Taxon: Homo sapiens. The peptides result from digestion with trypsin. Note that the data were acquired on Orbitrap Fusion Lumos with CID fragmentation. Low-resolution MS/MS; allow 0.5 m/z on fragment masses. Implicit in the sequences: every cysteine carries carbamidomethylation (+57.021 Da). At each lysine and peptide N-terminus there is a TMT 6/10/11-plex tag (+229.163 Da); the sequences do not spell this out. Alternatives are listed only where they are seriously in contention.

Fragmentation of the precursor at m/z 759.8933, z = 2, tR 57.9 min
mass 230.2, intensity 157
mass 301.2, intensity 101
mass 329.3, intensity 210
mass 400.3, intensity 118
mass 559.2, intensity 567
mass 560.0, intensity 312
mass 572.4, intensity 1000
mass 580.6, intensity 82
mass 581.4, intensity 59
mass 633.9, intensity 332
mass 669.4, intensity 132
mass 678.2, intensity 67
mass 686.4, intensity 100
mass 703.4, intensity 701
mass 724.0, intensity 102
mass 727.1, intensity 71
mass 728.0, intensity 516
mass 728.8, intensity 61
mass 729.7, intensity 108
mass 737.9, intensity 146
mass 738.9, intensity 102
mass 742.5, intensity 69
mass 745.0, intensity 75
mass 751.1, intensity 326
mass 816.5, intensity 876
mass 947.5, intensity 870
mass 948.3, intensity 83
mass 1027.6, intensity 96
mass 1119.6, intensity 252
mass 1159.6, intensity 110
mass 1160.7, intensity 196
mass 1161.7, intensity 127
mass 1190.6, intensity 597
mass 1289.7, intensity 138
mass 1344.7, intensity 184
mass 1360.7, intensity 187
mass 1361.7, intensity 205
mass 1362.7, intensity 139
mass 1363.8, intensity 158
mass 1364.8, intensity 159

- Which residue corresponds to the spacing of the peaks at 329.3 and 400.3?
  A residue mass of 71.0, that of alanine (A), matches the observed gap of 71.0.

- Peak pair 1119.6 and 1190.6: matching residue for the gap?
  Difference 71.0, in line with alanine (A) (residue mass 71.0).

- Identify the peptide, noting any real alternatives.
  VAGDMLPNSTER
Estimated confidence: high, 99%

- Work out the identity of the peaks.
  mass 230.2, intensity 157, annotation unknown
mass 301.2, intensity 101, annotation a1
mass 329.3, intensity 210, annotation b1
mass 400.3, intensity 118, annotation b2
mass 559.2, intensity 567, annotation unknown
mass 560.0, intensity 312, annotation unknown
mass 572.4, intensity 1000, annotation b4
mass 580.6, intensity 82, annotation unknown
mass 581.4, intensity 59, annotation unknown
mass 633.9, intensity 332, annotation unknown
mass 669.4, intensity 132, annotation unknown
mass 678.2, intensity 67, annotation unknown
mass 686.4, intensity 100, annotation y6-NH3 or b5-NH3
mass 703.4, intensity 701, annotation y6 or b5
mass 724.0, intensity 102, annotation unknown
mass 727.1, intensity 71, annotation unknown
mass 728.0, intensity 516, annotation unknown
mass 728.8, intensity 61, annotation unknown
mass 729.7, intensity 108, annotation unknown
mass 737.9, intensity 146, annotation unknown
mass 738.9, intensity 102, annotation unknown
mass 742.5, intensity 69, annotation unknown
mass 745.0, intensity 75, annotation unknown
mass 751.1, intensity 326, annotation p-H2O++
mass 816.5, intensity 876, annotation y7 or b6
mass 947.5, intensity 870, annotation y8
mass 948.3, intensity 83, annotation unknown
mass 1027.6, intensity 96, annotation b8
mass 1119.6, intensity 252, annotation y10
mass 1159.6, intensity 110, annotation unknown
mass 1160.7, intensity 196, annotation unknown
mass 1161.7, intensity 127, annotation unknown
mass 1190.6, intensity 597, annotation y11
mass 1289.7, intensity 138, annotation unknown
mass 1344.7, intensity 184, annotation b11
mass 1360.7, intensity 187, annotation unknown
mass 1361.7, intensity 205, annotation unknown
mass 1362.7, intensity 139, annotation unknown
mass 1363.8, intensity 158, annotation unknown
mass 1364.8, intensity 159, annotation unknown

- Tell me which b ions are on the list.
  b1, b2, b4, b8 and b11.

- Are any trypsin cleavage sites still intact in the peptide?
  Missed cleavages: none.